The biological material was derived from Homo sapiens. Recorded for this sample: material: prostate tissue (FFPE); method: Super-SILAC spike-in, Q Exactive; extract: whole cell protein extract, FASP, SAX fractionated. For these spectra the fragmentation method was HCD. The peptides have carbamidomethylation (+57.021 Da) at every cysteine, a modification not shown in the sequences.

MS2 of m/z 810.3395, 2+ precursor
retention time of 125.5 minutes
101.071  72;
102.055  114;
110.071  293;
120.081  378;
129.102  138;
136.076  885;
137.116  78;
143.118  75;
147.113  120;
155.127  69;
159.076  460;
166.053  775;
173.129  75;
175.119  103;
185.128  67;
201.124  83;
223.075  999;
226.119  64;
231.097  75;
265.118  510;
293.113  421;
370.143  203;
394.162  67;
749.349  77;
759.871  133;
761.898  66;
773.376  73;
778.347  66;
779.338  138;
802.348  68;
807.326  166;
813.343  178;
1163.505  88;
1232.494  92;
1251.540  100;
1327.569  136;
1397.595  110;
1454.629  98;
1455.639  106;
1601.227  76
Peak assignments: 166.053 -> y1, 223.075 -> y2, 370.143 -> y3, 813.343 -> y8, 1327.569 -> y12, 293.113 -> b2, 394.162 -> b3, 807.326 -> b6, 1163.505 -> b10, 1397.595 -> b12, 1454.629 -> b13, 159.076 -> y2-CH4SO, 749.349 -> y8-CH4SO, 265.118 -> a2, 779.338 -> a6, 231.097 -> internal ET, 102.055 -> immonium E, 110.071 -> immonium H, 120.081 -> immonium F, 136.076 -> immonium Y, 1455.639 -> b13 isotope
Best match: YETEFHPGTTSFGM[Oxidation]
Certainty: 0.99
Not ruled out: -
Modified residues: oxidation on M14; Chemical formula: C72H98N16O25S; Calculated mass: 1618.6610 Da; Matched intensity: 80%; Protein: Sodium-coupled neutral amino acid symporter 2 (SLC38A2, Q96QD8); Position in protein: 62-75; Protein's organism: Homo sapiens; Observed mass: 1618.664 Da; Order not fixed by the main ion series: Y1-E2, E4-H6, P7-T10